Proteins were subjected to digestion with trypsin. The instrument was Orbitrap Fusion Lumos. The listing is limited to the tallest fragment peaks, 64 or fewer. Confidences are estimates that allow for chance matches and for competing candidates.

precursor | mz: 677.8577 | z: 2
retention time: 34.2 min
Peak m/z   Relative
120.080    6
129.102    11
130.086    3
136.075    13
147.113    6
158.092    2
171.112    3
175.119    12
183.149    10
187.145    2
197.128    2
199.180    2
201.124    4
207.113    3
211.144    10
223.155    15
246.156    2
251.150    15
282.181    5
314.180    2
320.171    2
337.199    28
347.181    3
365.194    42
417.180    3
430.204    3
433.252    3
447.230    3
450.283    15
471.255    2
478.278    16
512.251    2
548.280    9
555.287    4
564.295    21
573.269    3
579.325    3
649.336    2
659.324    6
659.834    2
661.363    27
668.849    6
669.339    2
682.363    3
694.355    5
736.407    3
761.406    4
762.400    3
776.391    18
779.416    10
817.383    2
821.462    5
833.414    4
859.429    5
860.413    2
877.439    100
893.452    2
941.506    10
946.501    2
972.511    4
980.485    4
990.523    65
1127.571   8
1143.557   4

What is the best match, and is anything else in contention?
GGLHITDITNASR [98%]

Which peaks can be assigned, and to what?
175.12 y1 | 447.23 y4 | 548.28 y5 | 661.36 y6 | 776.39 y7 | 877.44 y8 | 990.52 y9 | 564.30 y10^2 | 365.19 b4 | 478.28 b5 | 579.33 b6 | 694.36 b7 | 158.09 y1-NH3 | 430.20 y4-NH3 | 859.43 y8-H2O | 860.41 y8-NH3 | 972.51 y9-H2O | 555.29 y10-H2O^2 | 347.18 b4-H2O | 337.20 a4 | 450.28 a5 | 668.85 precursor-H2O^2 | 669.34 precursor-NH3^2 | 171.11 internal GL | 223.16 internal LH-CO | 251.15 internal LH

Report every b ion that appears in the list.
b4, b5, b6 and b7.

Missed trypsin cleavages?
Missed cleavages: none.

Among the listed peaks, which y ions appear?
y1, y4, y5, y6, y7, y8, y9 and y10.

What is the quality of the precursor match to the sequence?
The calculated m/z equals 677.8573; accordingly, the error equals +0.6 ppm.